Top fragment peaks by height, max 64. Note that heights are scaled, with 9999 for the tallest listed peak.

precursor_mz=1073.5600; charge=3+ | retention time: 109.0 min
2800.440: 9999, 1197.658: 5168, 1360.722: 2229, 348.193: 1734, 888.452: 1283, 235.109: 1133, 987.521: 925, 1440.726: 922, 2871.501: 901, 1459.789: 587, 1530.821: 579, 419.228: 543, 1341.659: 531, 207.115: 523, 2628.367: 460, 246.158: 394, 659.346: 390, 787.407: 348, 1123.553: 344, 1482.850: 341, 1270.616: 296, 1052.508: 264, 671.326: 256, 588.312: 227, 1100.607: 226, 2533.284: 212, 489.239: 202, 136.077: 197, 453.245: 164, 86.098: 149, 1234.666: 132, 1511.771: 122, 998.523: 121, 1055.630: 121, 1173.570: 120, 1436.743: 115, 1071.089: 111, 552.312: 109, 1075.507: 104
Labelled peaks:
86.098 → imm. L/I
136.077 → imm. Y
207.115 → a2
235.109 → b2
246.158 → y2
348.193 → b3
419.228 → b4
453.245 → internal-PGLNA
489.239 → y5
552.312 → internal-PGLNAV
588.312 → y6
659.346 → y7
787.407 → y8
888.452 → y9
987.521 → y10
1100.607 → y11
1197.658 → y12
1360.722 → y13
1459.789 → y14
1530.821 → y15
2533.284 → y24
2628.367 → y25-H2O
2800.440 → y27
2871.501 → y28
Peptide: AYLAPGLNAVFSEHAFAVYPIVTQAVGADAR
Match confidence: 0.99
Theoretical neutral mass: 3217.6560 Da; Error: +0.7 ppm; Intensity explained: 88%; Backbone bonds with an ion: 16 of 30; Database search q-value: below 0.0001; Organism: Pseudomonas fluorescens; Neutral mass: 3217.658 Da; Residues whose order the peaks leave open: A1-Y2, P5-L7, N8-F16, G27-D29, A30-R31

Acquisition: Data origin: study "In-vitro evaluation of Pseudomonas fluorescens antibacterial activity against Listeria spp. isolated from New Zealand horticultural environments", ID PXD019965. Sampled organism(s): Pseudomonas fluorescens. The sample: material: cells; medium: BHI broth; time: 24 h growth; extract: whole-cell lysate, tryptic digest. Proteins were digested with trypsin. The instrument was TripleTOF 6600.